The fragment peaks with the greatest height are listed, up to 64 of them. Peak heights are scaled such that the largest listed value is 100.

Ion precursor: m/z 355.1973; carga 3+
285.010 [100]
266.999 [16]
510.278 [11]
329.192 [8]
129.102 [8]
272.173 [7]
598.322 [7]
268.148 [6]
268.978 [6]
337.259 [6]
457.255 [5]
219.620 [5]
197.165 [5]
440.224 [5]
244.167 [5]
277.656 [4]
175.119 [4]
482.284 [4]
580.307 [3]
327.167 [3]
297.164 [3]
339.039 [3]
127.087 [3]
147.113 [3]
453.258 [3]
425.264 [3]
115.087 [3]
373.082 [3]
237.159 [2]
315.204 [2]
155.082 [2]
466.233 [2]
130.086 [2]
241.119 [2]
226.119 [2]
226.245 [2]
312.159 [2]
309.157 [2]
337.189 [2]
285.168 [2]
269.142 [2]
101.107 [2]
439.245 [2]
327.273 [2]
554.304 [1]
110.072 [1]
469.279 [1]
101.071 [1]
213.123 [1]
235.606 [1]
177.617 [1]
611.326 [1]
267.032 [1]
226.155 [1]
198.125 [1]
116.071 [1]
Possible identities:
1. ARGPAGPQGPR: 0.99
Mods: none
Molecular formula: C44H74N18O13
Calculated mass: 1062.5683 Da
Intensity explained: 22%
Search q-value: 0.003
Protein: Collagen alpha-1(I) chain (COL1A1, P02452)
Organism: Homo sapiens
Measured neutral mass: 1062.570 Da
Residues whose order the peaks leave open: A1-G3, P4-A5
Assignments: 101.071 (immonium Q), 175.119 (y1), 269.142 (y5-NH3²⁺), 272.173 (y2), 277.656 (y5²⁺), 285.168 (b3), 329.192 (y3), 425.264 (a5), 439.245 (y4-H2O), 440.224 (y4-NH3), 453.258 (b5), 457.255 (y4), 482.284 (a6), 510.278 (b6), 554.304 (y5), 611.326 (y6)

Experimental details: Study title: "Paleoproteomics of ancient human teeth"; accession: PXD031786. The origin of the sample is Homo sapiens. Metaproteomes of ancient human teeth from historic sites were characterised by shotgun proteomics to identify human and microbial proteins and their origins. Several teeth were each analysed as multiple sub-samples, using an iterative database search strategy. Experimental condition: material: ancient tooth. The digestion used trypsin. Tandem mass spectra were obtained on Orbitrap Exploris 480.